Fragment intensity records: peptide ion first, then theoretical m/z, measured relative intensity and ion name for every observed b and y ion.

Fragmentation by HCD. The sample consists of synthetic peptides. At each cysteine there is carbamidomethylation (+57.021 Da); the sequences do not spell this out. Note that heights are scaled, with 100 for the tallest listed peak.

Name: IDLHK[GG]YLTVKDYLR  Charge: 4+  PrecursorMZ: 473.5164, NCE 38
mass=175.119, height=37 = y1
mass=229.118, height=30 = b2
mass=288.203, height=8 = y2
mass=342.202, height=6 = b3
mass=347.698, height=15 = y5++
mass=447.756, height=7 = y7++
mass=451.266, height=58 = y3
mass=504.298, height=5 = y8++
mass=517.288, height=14 = y11+++
mass=566.293, height=100 = y4
mass=585.830, height=6 = y9++
mass=599.335, height=7 = b9++
mass=694.388, height=89 = y5
mass=706.898, height=10 = y10++
mass=775.428, height=10 = y11++
mass=793.457, height=36 = y6
mass=884.462, height=11 = b6
mass=894.504, height=39 = y7
mass=1007.588, height=22 = y8
mass=1170.652, height=18 = y9

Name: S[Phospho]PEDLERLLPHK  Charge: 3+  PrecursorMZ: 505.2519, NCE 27
mass=147.113, height=9 = y1
mass=265.058, height=2 = b2
mass=284.172, height=2 = y2
mass=381.224, height=16 = y3
mass=446.772, height=4 = y7++
mass=494.309, height=3 = y4
mass=503.314, height=11 = y8++
mass=560.827, height=34 = y9++
mass=625.349, height=53 = y10++
mass=673.875, height=100 = y11++

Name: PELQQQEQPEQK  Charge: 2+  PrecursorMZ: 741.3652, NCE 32
mass=147.113, height=10 = y1
mass=227.103, height=90 = b2
mass=275.171, height=21 = y2
mass=340.187, height=31 = b3
mass=468.245, height=21 = b4
mass=501.267, height=100 = y4
mass=596.304, height=14 = b5
mass=628.318, height=3 = y10++
mass=629.325, height=10 = y5
mass=724.362, height=10 = b6
mass=758.368, height=17 = y6
mass=853.405, height=10 = b7
mass=886.427, height=17 = y7
mass=981.464, height=21 = b8
mass=1014.485, height=24 = y8
mass=1142.544, height=21 = y9
mass=1207.559, height=7 = b10
mass=1255.628, height=28 = y10
mass=1384.670, height=7 = y11

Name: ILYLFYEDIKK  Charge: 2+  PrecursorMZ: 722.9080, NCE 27
mass=147.113, height=8 = y1
mass=227.175, height=80 = b2
mass=275.208, height=11 = y2
mass=388.292, height=9 = y3
mass=390.239, height=62 = b3
mass=503.319, height=19 = y4
mass=528.292, height=6 = y8++
mass=609.824, height=73 = y9++
mass=632.361, height=11 = y5
mass=650.391, height=3 = b5
mass=666.366, height=27 = y10++
mass=795.425, height=45 = y6
mass=942.493, height=100 = y7
mass=1055.577, height=61 = y8
mass=1057.524, height=3 = b8
mass=1218.641, height=92 = y9
mass=1331.725, height=9 = y10

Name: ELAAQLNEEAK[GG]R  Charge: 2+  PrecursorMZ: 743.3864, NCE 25
mass=175.119, height=18 = y1
mass=243.134, height=20 = b2
mass=314.171, height=29 = b3
mass=385.208, height=17 = b4
mass=417.257, height=11 = y2
mass=488.294, height=12 = y3
mass=513.267, height=23 = b5
mass=551.286, height=11 = y8++
mass=586.805, height=36 = y9++
mass=617.337, height=18 = y4
mass=622.323, height=48 = y10++
mass=626.351, height=12 = b6
mass=746.379, height=26 = y5
mass=860.422, height=100 = y6
mass=973.506, height=80 = y7
mass=1101.565, height=57 = y8
mass=1172.602, height=32 = y9
mass=1243.639, height=28 = y10

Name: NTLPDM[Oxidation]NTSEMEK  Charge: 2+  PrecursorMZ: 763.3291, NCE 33
mass=147.113, height=10 = y1
mass=216.098, height=78 = b2
mass=276.155, height=6 = y2
mass=329.182, height=21 = b3
mass=407.196, height=10 = y3
mass=493.202, height=3 = y8++
mass=536.238, height=6 = y4
mass=550.715, height=2 = y9++
mass=599.242, height=81 = y10++
mass=623.271, height=14 = y5
mass=655.784, height=18 = y11++
mass=706.308, height=1 = y12++
mass=724.318, height=8 = y6
mass=838.361, height=12 = y7
mass=903.388, height=1 = b8
mass=985.396, height=13 = y8
mass=1100.423, height=15 = y9
mass=1197.476, height=100 = y10
mass=1310.560, height=6 = y11

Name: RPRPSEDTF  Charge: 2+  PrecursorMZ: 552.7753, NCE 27
mass=166.086, height=4 = y1
mass=254.161, height=6 = b2
mass=267.134, height=2 = y2
mass=362.198, height=6 = b6++
mass=410.262, height=4 = b3
mass=419.712, height=100 = b7++
mass=470.236, height=5 = b8++
mass=695.288, height=5 = y6
mass=851.389, height=8 = y7
mass=948.442, height=6 = y8